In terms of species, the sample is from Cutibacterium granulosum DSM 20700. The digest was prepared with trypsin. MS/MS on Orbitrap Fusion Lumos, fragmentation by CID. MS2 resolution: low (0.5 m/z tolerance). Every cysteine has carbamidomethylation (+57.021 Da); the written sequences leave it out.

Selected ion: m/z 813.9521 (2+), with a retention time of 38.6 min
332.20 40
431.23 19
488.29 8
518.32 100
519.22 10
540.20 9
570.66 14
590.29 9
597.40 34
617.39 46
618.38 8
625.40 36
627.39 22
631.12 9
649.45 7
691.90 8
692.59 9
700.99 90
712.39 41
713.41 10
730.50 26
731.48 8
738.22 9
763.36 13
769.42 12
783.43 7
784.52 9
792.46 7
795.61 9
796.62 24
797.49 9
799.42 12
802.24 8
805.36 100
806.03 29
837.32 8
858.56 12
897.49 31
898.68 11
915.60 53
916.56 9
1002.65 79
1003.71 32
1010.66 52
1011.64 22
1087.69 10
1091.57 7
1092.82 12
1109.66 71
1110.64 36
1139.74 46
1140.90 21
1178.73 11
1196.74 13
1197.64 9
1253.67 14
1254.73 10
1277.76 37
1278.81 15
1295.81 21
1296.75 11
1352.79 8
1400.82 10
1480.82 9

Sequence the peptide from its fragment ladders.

Precursor: m/z 813.9521; charge: 2+; neutral mass: 1625.890 Da.

y ladder as read from the C-terminus, with water plus a proton (19.018) as the base:
y? 332.20: +313.18 = an open gap
y? 431.23: +99.03 = V
y? 518.32: +87.09 = S
y? 617.39: +99.07 = V
y? 730.50: +113.11 = L/I
y? 858.56: +128.06 = K/Q
y? 915.60: +57.04 = G
y? 1002.65: +87.05 = S
y? 1139.74: +137.09 = H
y? 1253.67: +113.93 = N
y? 1400.82: +147.15 = F
Subtracting the last y ion from MH+: 226.08 = possibly E + P, or L/I + L/I

Series: b; read from: N-terminus; start: a proton (1.007):
b? 488.29: +487.28 = an open gap
b? 625.40: +137.11 = H
b? 712.39: +86.99 = S
b? 769.42: +57.03 = G
b? 897.49: +128.07 = K/Q
b? 1010.66: +113.17 = L/I
b? 1109.66: +99.00 = V
b? 1196.74: +87.08 = S
b? 1295.81: +99.07 = V
b? 1352.79: +56.98 = G
b? 1480.82: +128.03 = K/Q
MH+ minus water minus the last b ion: 128.07 = K/Q

From these steps alone: (226.08 Da)FNHSG(K/Q)LVSVG(K/Q)(K/Q). Read L as L or I.

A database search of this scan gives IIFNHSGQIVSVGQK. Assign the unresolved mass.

Gap 226.08 -> II (226.168)
The whole peptide comes to 1625.889 Da, against 1625.890 measured.

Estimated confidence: very high
Annotated peaks: 332.20 (y3), 431.23 (y4), 518.32 (y5), 617.39 (y6), 730.50 (y7), 858.56 (y8), 915.60 (y9), 1002.65 (y10), 1139.74 (y11), 1253.67 (y12), 627.39 (y12(2+)), 1400.82 (y13), 700.99 (y13(2+)), 488.29 (b4), 625.40 (b5), 712.39 (b6), 769.42 (b7), 897.49 (b8), 1010.66 (b9), 1109.66 (b10), 1196.74 (b11), 1295.81 (b12), 1352.79 (b13), 1480.82 (b14), 1091.57 (b10-H2O), 1178.73 (b11-H2O), 1277.76 (b12-H2O), 597.40 (a5), 805.36 (prec-H2O(2+)), 519.22 (y5+i), 618.38 (y6+i), 713.41 (b6+i), 731.48 (y7+i), 898.68 (b8+i), 916.56 (y9+i), 1003.71 (y10+i), 1011.64 (b9+i), 1110.64 (b10+i), 1140.90 (y11+i), 1197.64 (b11+i), 1254.73 (y12+i), 1278.81 (b12-H2O+i), 1296.75 (b12+i)